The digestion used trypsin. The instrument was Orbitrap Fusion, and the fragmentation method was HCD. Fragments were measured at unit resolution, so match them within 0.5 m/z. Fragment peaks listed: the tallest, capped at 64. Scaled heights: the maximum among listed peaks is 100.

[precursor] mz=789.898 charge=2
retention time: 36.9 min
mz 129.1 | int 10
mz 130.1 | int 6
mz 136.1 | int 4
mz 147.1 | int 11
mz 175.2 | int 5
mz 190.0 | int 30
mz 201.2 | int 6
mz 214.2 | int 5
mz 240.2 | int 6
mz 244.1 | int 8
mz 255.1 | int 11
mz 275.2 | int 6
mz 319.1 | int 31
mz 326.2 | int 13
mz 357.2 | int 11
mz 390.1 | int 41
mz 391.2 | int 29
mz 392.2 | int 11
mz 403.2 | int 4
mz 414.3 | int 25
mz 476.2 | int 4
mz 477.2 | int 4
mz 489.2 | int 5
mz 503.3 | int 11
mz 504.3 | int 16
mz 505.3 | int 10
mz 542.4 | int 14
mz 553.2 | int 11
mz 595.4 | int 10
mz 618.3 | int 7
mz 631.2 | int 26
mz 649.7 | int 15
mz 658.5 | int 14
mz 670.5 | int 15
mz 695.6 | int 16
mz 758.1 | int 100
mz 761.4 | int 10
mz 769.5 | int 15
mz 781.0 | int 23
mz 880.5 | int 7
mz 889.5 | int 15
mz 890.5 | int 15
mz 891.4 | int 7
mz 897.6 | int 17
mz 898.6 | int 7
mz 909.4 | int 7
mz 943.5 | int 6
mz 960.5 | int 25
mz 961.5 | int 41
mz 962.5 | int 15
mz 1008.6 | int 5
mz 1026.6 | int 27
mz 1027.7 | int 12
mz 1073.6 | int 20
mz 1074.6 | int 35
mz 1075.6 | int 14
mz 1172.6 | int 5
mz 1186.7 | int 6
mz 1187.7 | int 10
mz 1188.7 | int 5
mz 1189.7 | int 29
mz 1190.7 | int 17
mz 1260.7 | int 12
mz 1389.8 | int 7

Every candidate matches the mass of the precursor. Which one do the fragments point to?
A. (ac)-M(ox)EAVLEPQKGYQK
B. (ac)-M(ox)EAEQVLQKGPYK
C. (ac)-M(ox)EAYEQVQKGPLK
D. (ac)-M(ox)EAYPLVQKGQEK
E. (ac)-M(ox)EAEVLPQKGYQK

C; (ac)-M(ox)EAYEQVQKGPLK. b and y ions that find a matching peak: 13 for A, 11 for B, 19 for C, 12 for D and 14 for E.

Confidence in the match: 99%
Fragment assignments:
y1-18 129.1
immonium Y 136.1
y1 147.1
b1 190.0
b2 319.1
y3 357.2
b3 390.1
y4 414.3
y5 542.4
b4 553.2
y10^2+ 595.4
y11^2+ 631.2
y6 670.5
y12^2+ 695.6
y7 769.5
precursor-18^2+ 781.0
y8-17 880.5
y8 897.6
y8 M+1 898.6
b7 909.4
y9-18 1008.6
y9 1026.6
y9 M+1 1027.7
y10-17 1172.6
y10 1189.7
y10 M+1 1190.7
y11 1260.7
y12 1389.8